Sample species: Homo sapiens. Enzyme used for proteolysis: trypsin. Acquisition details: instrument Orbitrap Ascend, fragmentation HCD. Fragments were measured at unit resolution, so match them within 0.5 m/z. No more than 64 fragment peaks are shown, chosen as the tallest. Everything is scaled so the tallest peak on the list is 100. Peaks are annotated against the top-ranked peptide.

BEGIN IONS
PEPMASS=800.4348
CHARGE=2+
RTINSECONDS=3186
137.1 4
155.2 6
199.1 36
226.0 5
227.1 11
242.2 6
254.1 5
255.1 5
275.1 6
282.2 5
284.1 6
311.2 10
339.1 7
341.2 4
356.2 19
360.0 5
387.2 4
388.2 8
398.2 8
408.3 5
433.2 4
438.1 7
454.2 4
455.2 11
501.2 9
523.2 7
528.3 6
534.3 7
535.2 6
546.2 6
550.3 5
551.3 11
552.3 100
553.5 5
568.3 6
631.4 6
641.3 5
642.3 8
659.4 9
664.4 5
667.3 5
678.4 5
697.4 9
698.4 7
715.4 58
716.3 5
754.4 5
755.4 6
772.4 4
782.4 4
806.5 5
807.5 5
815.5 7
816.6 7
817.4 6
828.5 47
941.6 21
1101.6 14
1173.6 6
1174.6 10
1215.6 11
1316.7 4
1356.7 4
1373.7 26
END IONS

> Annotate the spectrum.
137.1 → y1-18
155.2 → y1
199.1 → a2
227.1 → b2
242.2 → y2
284.1 → b3
339.1 → y3-17
356.2 → y3
455.2 → y4
534.3 → y5-18
551.3 → y9^2
552.3 → y5
553.5 → y5+i
631.4 → a6
641.3 → b6-18
642.3 → b6-17
659.4 → b6
697.4 → y6-18
715.4 → y6
716.3 → y6+i
754.4 → b7-18
755.4 → b7-17
772.4 → b7
828.5 → y7
941.6 → y8
1101.6 → y9
1215.6 → y10
1316.7 → y11
1356.7 → y12-17
1373.7 → y12

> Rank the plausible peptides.
LIGTNC(cam)IIYPVNSK(+8) [confident]